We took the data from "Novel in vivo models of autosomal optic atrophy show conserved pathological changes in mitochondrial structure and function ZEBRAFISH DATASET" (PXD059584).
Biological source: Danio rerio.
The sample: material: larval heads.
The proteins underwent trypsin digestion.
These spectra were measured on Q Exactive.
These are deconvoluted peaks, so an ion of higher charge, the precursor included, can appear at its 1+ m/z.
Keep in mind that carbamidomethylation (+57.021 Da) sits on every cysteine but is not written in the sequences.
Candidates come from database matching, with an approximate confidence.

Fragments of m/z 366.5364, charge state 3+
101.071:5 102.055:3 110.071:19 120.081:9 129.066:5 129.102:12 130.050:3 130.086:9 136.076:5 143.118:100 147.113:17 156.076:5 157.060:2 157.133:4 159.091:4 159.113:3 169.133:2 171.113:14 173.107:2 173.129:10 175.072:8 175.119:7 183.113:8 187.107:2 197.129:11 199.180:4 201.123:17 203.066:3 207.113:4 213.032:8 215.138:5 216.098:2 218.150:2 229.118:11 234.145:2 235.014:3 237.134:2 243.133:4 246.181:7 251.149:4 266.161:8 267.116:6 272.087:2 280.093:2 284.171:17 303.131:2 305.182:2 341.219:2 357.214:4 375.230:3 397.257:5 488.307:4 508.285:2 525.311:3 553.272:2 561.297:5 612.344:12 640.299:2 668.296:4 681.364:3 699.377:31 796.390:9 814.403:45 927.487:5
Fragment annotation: y1 at 147.113, y2 at 284.171, y3 at 397.257, y4 at 525.311, y5 at 612.344, y6 at 699.377, y7 at 814.403, y8 at 927.487, b2 at 171.113, y1-18 at 129.102, y1-17 at 130.086, y2-18 at 266.161, y4-17 at 508.285, y6-18 at 681.364, y7-18 at 796.390, a2 at 143.118, int(SS-18) at 157.060, int(SS) at 175.072, int(ID-28) at 201.123, int(DS) at 203.066, int(SQ) at 216.098, int(ID) at 229.118, int(LH) at 251.149, int(SSQ) at 303.131, Imm-Q at 101.071, Imm-H at 110.071
Rank 1: GLIDSSQLHK (almost certain)
Modified residues: none
Formula: C47H80N14O16
Calculated mass: 1096.5877 Da
Share of listed intensity explained: 70%
Cleavages seen: 8 of 9
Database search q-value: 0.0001
Source protein: Envoplakin (evplb, A0AC58J0P1)
Location: 1864-1873
Protein's organism: Danio rerio